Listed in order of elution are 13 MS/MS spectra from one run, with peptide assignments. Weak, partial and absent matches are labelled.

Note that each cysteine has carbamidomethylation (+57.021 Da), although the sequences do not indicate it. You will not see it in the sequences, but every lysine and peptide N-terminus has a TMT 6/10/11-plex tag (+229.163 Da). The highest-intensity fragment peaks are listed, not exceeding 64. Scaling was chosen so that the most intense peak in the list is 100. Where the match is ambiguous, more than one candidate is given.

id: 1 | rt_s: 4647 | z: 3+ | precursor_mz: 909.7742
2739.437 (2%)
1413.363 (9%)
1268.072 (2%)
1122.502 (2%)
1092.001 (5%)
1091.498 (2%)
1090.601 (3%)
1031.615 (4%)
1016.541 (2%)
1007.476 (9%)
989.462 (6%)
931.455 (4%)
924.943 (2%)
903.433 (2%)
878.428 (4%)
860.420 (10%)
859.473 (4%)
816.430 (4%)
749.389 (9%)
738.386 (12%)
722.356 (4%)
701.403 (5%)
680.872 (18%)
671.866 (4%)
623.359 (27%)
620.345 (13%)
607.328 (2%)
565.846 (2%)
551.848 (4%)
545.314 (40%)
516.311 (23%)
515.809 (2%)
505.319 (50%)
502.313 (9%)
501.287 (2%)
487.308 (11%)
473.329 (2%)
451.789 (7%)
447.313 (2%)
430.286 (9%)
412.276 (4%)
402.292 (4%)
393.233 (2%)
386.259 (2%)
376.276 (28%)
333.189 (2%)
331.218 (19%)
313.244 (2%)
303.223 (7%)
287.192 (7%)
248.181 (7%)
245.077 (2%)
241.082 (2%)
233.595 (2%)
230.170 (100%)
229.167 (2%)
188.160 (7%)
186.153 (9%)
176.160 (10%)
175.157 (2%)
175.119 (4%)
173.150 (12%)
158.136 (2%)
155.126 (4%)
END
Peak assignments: 376.276 is y1 +K, 505.319 is y2 +E, 620.345 is y3 +D, 749.389 is y4 +E, 878.428 is y5 +E, 1007.476 is y6 +E, 1122.502 is y7 +D, 1091.498 is y14²⁺, 331.218 is b1 +T, 430.286 is b2 +V, 545.314 is b3 +D, 451.789 is b4²⁺ +K, 1031.615 is b5 +E, 516.311 is b5²⁺, 565.846 is b6²⁺ +V, 623.359 is b7²⁺ +D, 680.872 is b8²⁺ +D, 738.386 is b9²⁺ +D, 860.420 is b11²⁺ +ED, 924.943 is b12²⁺ +E, 989.462 is b13²⁺ +E, 487.308 is y2-H2O, 412.276 is b2-H2O, 671.866 is b8-H2O²⁺, 303.223 is a1, 402.292 is a2, 903.433 is precursor-H2O³⁺, 245.077 is internal DE, 701.403 is internal VDKE, 230.170 is cleaved tag, 1092.001 is y14²⁺ isotope
Putative IDs:
1) TVDKEVDDDEDEEEDEK selected as M+1 [99%]

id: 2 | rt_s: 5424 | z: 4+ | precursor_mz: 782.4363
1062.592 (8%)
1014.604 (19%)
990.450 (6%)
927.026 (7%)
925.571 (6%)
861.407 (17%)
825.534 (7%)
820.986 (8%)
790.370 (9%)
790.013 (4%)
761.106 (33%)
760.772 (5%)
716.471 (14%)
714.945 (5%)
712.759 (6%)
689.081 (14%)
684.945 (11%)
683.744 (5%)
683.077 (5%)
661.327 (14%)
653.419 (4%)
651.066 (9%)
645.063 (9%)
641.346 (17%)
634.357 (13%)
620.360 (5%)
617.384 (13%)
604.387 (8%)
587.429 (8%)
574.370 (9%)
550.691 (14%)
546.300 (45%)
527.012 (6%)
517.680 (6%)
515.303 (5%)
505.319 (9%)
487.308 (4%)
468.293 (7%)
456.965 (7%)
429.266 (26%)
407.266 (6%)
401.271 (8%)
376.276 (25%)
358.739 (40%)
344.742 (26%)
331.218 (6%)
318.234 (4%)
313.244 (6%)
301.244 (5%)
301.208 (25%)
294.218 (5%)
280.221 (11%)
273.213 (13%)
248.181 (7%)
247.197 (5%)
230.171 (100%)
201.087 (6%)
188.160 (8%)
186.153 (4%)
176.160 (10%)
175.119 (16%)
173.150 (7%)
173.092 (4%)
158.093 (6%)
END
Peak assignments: 175.119 is y1 +R, 546.300 is y6, 661.327 is y7 +D, 790.370 is y8 +E, 861.407 is y9 +A, 990.450 is y10 +E, 587.429 is b1 +K, 294.218 is b1²⁺, 716.471 is b2 +E, 358.739 is b2²⁺, 407.266 is b3²⁺ +P, 684.945 is b6²⁺ +PTK, 456.965 is b6³⁺, 790.013 is b8²⁺ +PI, 527.012 is b8³⁺, 825.534 is b9²⁺ +A, 550.691 is b9³⁺, 574.370 is b10³⁺ +A, 925.571 is b11²⁺ +E, 617.384 is b11³⁺, 651.066 is b12³⁺ +T, 689.081 is b13³⁺ +N, 712.759 is b14³⁺ +A, 158.093 is y1-NH3, 653.419 is internal PPTK, 230.171 is cleaved tag
Putative IDs:
1) KEPPTKPIAAETNAEAEDGSGGLR selected as M+1 [99%]

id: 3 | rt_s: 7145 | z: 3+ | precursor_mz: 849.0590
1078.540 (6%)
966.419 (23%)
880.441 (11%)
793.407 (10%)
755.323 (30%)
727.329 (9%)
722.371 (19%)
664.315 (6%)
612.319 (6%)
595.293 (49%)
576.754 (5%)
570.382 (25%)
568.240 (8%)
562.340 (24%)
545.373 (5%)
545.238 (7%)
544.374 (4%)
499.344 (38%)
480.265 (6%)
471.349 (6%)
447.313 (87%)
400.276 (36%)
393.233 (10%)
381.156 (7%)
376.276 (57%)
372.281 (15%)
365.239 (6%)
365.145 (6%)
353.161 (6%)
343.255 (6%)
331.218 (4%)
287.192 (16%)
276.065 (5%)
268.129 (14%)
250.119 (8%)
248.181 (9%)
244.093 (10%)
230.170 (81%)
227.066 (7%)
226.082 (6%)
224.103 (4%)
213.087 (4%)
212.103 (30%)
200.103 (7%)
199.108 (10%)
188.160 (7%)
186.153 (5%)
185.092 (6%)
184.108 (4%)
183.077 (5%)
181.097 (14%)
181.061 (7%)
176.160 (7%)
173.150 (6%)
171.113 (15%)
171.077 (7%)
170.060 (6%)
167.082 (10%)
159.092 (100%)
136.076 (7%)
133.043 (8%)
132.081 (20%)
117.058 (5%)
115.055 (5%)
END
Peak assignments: 376.276 is y1 +K, 447.313 is y2 +A, 562.340 is y3 +D, 722.371 is y4 +C, 793.407 is y5 +A, 880.441 is y6 +S, 1078.540 is y8 +PT, 393.233 is b1 +Y, 480.265 is b2 +S, 595.293 is b3 +D, 755.323 is b4 +C, 966.419 is b6 +PN, 365.239 is a1, 727.329 is a4, 171.113 is internal PT-CO, 181.097 is internal PT-H2O, 184.108 is internal PN-CO, 185.092 is internal DP-CO, 199.108 is internal PT, 200.103 is internal AQ, 212.103 is internal PN, 213.087 is internal DP, 244.093 is internal QD, 276.065 is internal DC, 133.043 is immonium C(cam), 136.076 is immonium Y, 159.092 is immonium W, 230.170 is cleaved tag
Putative IDs:
1) YSDCPNWAQDPTSACDAK selected as M+1 [99%]

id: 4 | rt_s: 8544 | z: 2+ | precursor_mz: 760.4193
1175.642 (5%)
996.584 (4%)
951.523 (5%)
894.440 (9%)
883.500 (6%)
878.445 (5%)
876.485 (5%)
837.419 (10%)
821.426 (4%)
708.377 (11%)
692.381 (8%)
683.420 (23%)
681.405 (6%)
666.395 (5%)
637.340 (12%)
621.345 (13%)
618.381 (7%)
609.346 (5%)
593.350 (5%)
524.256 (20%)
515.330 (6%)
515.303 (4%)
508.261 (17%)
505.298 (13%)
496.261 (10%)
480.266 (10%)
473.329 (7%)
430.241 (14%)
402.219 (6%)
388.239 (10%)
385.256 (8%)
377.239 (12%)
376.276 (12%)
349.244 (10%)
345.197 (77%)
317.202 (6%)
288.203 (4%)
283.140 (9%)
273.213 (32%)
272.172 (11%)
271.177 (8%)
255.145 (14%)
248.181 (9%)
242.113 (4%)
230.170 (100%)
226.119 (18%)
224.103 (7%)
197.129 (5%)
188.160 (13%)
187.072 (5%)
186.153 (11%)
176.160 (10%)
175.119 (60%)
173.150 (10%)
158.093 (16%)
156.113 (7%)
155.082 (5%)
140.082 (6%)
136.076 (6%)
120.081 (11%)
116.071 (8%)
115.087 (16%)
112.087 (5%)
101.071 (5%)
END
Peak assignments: no assignments
Putative IDs: none found

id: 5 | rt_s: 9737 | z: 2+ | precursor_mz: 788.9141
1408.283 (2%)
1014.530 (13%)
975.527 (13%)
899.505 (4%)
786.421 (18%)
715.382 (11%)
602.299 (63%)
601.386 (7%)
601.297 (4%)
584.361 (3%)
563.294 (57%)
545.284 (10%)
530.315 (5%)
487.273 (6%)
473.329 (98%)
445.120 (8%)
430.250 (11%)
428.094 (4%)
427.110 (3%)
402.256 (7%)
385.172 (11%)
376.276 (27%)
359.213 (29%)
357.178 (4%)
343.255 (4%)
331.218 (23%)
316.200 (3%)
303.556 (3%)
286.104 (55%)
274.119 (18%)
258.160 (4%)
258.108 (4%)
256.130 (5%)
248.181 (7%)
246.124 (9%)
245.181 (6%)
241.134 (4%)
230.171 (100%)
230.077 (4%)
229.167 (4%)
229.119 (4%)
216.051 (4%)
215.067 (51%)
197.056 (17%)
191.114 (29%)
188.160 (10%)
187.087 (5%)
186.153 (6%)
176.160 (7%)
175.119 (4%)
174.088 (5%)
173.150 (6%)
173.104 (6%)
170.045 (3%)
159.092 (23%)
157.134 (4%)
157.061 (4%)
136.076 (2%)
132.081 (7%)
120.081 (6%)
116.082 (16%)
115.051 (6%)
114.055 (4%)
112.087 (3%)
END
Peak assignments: no assignments
Putative IDs: no peptide assigned

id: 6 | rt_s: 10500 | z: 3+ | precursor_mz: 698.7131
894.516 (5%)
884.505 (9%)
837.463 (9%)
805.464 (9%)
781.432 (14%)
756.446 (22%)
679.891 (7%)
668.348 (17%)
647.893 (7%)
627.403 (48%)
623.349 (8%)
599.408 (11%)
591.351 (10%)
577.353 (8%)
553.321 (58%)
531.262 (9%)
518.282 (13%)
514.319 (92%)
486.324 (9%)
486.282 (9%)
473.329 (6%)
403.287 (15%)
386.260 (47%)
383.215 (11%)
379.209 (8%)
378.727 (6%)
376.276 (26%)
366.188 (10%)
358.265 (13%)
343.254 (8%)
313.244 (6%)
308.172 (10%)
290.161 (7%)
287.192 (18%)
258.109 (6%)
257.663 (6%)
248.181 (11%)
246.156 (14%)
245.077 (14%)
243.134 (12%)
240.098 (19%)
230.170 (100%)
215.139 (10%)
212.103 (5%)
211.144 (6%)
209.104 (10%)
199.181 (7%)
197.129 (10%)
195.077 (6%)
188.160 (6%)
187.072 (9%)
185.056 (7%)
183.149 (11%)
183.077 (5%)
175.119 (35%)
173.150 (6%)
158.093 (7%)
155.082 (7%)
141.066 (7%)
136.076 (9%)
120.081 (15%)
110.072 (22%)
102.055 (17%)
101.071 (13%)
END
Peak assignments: 175.119 is y1 +R, 246.156 is y2 +A, 383.215 is y3 +H, 553.321 is y5 +GL, 668.348 is y6 +D, 781.432 is y7 +I, 894.516 is y8 +I, 287.192 is b1 +G, 386.260 is b2 +V, 514.319 is b3 +Q, 627.403 is b4 +L, 756.446 is b5 +E, 884.505 is b6 +Q, 158.093 is y1-NH3, 366.188 is y3-NH3, 358.265 is a2, 486.324 is a3, 599.408 is a4, 187.072 is internal AD, 209.104 is internal HA, 215.139 is internal LE-CO, 240.098 is internal EQ-H2O, 243.134 is internal LE, 245.077 is internal DE, 258.109 is internal EQ, 308.172 is internal GLH, 379.209 is internal GLHA, 101.071 is immonium Q, 102.055 is immonium E, 110.072 is immonium H, 230.170 is cleaved tag
Putative IDs:
1) GVQLEQADEIIDGLHAR selected as M+1 [99%]

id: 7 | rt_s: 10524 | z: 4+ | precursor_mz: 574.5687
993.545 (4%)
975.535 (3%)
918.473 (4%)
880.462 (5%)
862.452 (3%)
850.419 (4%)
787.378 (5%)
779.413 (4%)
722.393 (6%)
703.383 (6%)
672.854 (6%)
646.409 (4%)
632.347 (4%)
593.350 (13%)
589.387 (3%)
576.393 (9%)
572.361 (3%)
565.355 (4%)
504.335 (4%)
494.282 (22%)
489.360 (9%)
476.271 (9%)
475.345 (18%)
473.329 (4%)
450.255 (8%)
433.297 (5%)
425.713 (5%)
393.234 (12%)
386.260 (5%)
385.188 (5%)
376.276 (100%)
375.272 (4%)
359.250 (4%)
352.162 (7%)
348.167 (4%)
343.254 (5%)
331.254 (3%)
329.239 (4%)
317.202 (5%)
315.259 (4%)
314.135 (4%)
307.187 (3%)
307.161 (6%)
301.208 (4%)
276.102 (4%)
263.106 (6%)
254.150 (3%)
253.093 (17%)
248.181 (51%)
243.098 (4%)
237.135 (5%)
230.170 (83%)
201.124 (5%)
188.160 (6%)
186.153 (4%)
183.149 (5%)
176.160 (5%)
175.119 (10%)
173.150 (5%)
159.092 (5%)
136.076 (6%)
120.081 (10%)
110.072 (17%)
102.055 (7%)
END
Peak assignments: 376.276 is y1 +K, 475.345 is y2 +V, 589.387 is y3 +N, 393.234 is b1 +Y, 494.282 is b2 +T, 593.350 is b3 +V, 722.393 is b4 +E, 779.413 is b5 +G, 880.462 is b6 +T, 993.545 is b7 +L, 672.854 is b10²⁺ +VHD, 359.250 is y1-NH3, 572.361 is y3-NH3, 476.271 is b2-H2O, 862.452 is b6-H2O, 975.535 is b7-H2O, 565.355 is a3, 352.162 is internal VHD, 102.055 is immonium E, 110.072 is immonium H, 136.076 is immonium Y, 230.170 is cleaved tag
Putative IDs:
1) YTVEGTLVHDIM(+15.99)TNVK selected as M+1 [99%]

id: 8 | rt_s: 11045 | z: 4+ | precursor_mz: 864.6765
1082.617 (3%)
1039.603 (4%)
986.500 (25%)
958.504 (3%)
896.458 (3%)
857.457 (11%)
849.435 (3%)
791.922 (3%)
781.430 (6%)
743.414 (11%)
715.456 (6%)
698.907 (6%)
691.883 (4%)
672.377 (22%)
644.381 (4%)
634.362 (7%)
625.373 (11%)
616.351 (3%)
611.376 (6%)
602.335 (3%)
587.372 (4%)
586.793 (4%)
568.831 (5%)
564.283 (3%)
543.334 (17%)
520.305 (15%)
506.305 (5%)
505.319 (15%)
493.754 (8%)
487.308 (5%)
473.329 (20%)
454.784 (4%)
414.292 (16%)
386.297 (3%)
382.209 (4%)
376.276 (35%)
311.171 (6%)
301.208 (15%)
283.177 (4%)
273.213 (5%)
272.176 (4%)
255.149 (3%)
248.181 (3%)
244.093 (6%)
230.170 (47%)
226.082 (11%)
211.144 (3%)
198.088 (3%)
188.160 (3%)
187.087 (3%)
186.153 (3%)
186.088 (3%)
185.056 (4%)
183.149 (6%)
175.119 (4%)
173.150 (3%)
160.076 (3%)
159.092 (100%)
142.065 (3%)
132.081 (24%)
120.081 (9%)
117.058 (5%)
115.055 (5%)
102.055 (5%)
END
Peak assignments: 376.276 is y1 +K, 505.319 is y2 +E, 634.362 is y3 +E, 781.430 is y4 +F, 896.458 is y5 +D, 691.883 is y7²⁺ +KE, 791.922 is y9²⁺ +AE, 849.435 is y10²⁺ +D, 301.208 is b1 +A, 414.292 is b2 +I, 543.334 is b3 +E, 672.377 is b4 +E, 743.414 is b5 +A, 857.457 is b6 +N, 986.500 is b7 +E, 487.308 is y2-H2O, 616.351 is y3-H2O, 382.209 is y4-H2O²⁺, 273.213 is a1, 386.297 is a2, 644.381 is a4, 958.504 is a7, 186.088 is internal AN, 226.082 is internal NE-H2O, 244.093 is internal NE, 602.335 is internal KED, 102.055 is immonium E, 120.081 is immonium F, 159.092 is immonium W, 230.170 is cleaved tag
Putative IDs:
1) AIEEANEWLDDNQDAEKEDFEEK selected as M+1 [98%]

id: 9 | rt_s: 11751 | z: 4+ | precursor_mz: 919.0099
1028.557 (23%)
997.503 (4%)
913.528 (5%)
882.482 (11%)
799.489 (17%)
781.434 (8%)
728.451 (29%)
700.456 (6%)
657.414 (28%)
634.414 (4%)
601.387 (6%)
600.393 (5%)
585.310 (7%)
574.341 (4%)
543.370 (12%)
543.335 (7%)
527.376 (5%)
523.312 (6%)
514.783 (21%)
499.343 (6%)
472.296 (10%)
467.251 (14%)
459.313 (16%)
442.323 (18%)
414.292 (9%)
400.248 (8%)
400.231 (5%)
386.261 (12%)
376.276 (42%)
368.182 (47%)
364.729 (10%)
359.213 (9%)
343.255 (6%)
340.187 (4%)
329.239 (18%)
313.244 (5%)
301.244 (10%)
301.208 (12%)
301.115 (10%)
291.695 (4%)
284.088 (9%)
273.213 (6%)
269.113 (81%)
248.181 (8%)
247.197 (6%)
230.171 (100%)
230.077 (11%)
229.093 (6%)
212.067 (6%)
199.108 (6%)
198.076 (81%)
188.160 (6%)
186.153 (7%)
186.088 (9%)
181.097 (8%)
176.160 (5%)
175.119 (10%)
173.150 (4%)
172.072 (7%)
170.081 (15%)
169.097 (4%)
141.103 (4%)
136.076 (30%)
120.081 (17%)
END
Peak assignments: 376.276 is y1 +K, 523.312 is y2 +M(+15.99), 329.239 is b1 +V, 442.323 is b2 +L, 543.370 is b3 +T, 600.393 is b4 +G, 657.414 is b5 +G, 728.451 is b6 +A, 799.489 is b7 +A, 913.528 is b8 +N, 1028.557 is b9 +D, 459.313 is y2-CH4SO, 574.341 is y3-CH4SO, 368.182 is y4-NH3²⁺, 301.244 is a1, 700.456 is a6, 186.088 is internal GGA, 229.093 is internal NGG, 301.115 is internal AND, 634.414 is internal YIK, 136.076 is immonium Y, 230.171 is cleaved tag
Putative IDs:
1) VLTGGAANDVVNGGYYIKPTILSGTNDM(+15.99)K selected as M+1 [80%]
2) VLTGGAANDVVN(+0.98)GGYYIKPTILSGTNDM(+15.99)K [5%]
Either deamidation, or the instrument picked a heavier isotope.

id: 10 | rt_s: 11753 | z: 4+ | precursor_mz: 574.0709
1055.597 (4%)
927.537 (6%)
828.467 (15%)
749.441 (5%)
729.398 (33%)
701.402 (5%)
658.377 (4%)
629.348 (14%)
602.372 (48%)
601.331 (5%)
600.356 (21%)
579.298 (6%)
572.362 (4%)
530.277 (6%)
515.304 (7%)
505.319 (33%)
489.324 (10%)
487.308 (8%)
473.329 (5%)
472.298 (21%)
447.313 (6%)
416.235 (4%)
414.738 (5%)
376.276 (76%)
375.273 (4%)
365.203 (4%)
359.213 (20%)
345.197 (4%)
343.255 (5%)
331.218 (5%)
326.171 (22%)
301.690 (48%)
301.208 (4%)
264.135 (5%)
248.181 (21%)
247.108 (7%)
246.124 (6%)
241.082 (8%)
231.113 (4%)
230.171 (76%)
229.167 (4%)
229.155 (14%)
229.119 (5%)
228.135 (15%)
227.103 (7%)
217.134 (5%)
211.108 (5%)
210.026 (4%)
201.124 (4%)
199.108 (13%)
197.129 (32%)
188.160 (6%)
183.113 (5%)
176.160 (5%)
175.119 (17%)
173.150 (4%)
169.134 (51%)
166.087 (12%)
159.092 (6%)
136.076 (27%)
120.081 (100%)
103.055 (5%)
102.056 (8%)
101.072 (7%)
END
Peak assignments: 376.276 is y1 +K, 505.319 is y2 +E, 602.372 is y3 +P, 301.690 is y3²⁺, 749.441 is y4 +F, 359.213 is b1 +E, 472.298 is b2 +L, 600.356 is b3 +Q, 729.398 is b4 +E, 828.467 is b5 +V, 927.537 is b6 +V, 1055.597 is b7 +Q, 487.308 is y2-H2O, 331.218 is a1, 572.362 is a3, 701.402 is a4, 169.134 is internal PV-CO, 197.129 is internal PV, 199.108 is internal PE-CO, 201.124 is internal EV-CO, 211.108 is internal EV-H2O, 227.103 is internal PE, 228.135 is internal VQ, 229.119 is internal EV, 326.171 is internal PVE, 101.072 is immonium Q, 102.056 is immonium E, 120.081 is immonium F, 136.076 is immonium Y, 230.171 is cleaved tag
Putative IDs:
1) ELQEVVQYPVEFPEK selected as M+1 [99%]

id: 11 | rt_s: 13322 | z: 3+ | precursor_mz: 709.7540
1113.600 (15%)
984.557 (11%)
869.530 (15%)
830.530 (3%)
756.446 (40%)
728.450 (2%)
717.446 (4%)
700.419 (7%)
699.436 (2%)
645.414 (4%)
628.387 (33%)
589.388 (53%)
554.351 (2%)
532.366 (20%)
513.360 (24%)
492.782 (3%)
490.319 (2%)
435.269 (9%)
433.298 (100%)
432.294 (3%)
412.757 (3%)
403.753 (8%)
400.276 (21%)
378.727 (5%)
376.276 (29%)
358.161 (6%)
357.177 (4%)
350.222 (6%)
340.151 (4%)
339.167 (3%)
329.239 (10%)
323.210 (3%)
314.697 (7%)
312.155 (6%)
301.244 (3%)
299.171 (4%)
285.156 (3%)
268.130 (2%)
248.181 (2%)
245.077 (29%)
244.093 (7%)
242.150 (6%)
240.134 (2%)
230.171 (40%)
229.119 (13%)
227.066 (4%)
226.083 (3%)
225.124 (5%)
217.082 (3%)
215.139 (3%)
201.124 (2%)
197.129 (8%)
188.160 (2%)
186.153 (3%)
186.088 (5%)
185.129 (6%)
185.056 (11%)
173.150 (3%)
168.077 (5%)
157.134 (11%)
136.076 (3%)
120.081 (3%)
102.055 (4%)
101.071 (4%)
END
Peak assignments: 376.276 is y1 +K, 433.298 is y2 +G, 532.366 is y3 +V, 589.388 is y4 +G, 717.446 is y5 +Q, 830.530 is y6 +L, 329.239 is b1 +V, 400.276 is b2 +A, 513.360 is b3 +L, 628.387 is b4 +D, 756.446 is b5 +Q, 869.530 is b6 +I, 984.557 is b7 +D, 1113.600 is b8 +E, 700.419 is y5-NH3, 301.244 is a1, 728.450 is a5, 157.134 is internal AL-CO, 185.129 is internal AL, 186.088 is internal QG, 201.124 is internal LD-CO, 217.082 is internal DE-CO, 227.066 is internal DE-H2O, 229.119 is internal LD, 242.150 is internal QI, 244.093 is internal DQ, 245.077 is internal DE, 285.156 is internal QGV, 299.171 is internal LQG, 340.151 is internal IDE-H2O, 357.177 is internal LDQ, 358.161 is internal IDE, 101.071 is immonium Q, 102.055 is immonium E, 230.171 is cleaved tag
Putative IDs:
1) VALDQIDEIALQGVGK [99%]

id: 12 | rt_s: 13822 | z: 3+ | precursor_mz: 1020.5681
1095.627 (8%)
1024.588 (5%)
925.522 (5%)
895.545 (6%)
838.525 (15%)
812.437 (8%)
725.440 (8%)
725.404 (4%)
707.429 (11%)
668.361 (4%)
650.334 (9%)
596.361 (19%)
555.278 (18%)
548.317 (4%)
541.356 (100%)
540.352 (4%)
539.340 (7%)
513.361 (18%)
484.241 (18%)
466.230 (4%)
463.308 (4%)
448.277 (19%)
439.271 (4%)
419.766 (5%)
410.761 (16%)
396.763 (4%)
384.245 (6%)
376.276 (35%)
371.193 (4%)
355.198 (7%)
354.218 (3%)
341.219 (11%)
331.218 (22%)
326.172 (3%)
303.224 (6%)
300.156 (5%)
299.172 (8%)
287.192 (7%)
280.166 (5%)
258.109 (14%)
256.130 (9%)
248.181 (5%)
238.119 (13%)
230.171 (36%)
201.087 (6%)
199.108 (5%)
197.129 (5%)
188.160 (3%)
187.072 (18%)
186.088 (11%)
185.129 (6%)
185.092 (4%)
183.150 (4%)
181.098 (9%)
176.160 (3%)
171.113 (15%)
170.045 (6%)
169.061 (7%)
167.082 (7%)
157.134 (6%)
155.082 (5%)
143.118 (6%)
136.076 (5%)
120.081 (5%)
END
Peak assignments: 376.276 is y1 +K, 539.340 is y2 +Y, 596.361 is y3 +G, 725.404 is y4 +E, 812.437 is y5 +S, 925.522 is y6 +L, 331.218 is b1 +T, 541.356 is b3 +PI, 725.440 is b5 +PS, 838.525 is b6 +L, 895.545 is b7 +G, 1024.588 is b8 +E, 1095.627 is b9 +A, 707.429 is b5-H2O, 303.224 is a1, 513.361 is a3, 143.118 is internal LG-CO, 157.134 is internal AL-CO, 167.082 is internal PS-H2O, 169.061 is internal GE-H2O, 171.113 is internal LG, 181.098 is internal PT-H2O, 185.092 is internal PS, 185.129 is internal AL, 186.088 is internal GQ, 187.072 is internal GE, 199.108 is internal PT, 201.087 is internal EA, 238.119 is internal PTG-H2O, 256.130 is internal PTG, 258.109 is internal GEA, 299.172 is internal LGQ, 300.156 is internal LGE, 355.198 is internal PSLG, 371.193 is internal LGEA, 484.241 is internal PSLGE, 555.278 is internal PSLGEA, 136.076 is immonium Y, 230.171 is cleaved tag
Putative IDs:
1) TPIPSLGEALGQIPTGIGSDLSEGYK selected as M+1 [99%]

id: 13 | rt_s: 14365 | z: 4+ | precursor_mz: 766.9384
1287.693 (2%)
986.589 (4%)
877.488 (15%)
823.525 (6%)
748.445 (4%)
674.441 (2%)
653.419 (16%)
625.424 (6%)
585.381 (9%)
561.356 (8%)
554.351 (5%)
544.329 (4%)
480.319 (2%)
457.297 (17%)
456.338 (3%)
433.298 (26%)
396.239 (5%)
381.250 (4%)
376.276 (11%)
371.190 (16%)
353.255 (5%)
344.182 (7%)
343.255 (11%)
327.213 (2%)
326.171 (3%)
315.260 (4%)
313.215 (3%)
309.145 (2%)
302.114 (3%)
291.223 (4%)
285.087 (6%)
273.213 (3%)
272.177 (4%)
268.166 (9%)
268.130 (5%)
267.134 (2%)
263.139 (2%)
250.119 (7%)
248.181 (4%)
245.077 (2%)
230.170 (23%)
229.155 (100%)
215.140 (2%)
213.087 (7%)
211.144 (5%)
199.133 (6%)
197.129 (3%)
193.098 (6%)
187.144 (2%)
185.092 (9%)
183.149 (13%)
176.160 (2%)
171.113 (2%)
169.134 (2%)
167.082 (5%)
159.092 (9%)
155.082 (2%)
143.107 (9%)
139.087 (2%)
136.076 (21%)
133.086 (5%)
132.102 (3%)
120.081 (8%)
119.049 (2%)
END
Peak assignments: 376.276 is y1 +K, 433.298 is y2 +G, 561.356 is y3 +Q, 674.441 is y4 +L, 343.255 is b1 +L, 456.338 is b2 +I, 585.381 is b3 +E, 748.445 is b4 +Y, 877.488 is b5 +E, 544.329 is y3-NH3, 315.260 is a1, 268.166 is internal PLG, 381.250 is internal PLGL, 480.319 is internal PLGLV, 136.076 is immonium Y, 230.170 is cleaved tag
Putative IDs:
1) LIEYEPSTLAPLGLVVGYDELQGK selected as M+2 [90%]

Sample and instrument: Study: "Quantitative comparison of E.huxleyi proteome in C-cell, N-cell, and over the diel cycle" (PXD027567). Sample organism: Emiliania huxleyi. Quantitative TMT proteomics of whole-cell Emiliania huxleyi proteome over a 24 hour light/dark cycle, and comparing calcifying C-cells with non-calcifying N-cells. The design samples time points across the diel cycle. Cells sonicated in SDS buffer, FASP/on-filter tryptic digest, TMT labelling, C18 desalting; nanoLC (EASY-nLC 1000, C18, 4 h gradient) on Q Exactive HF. Enzyme: trypsin. Instrument: Q Exactive HF (fragmentation by HCD).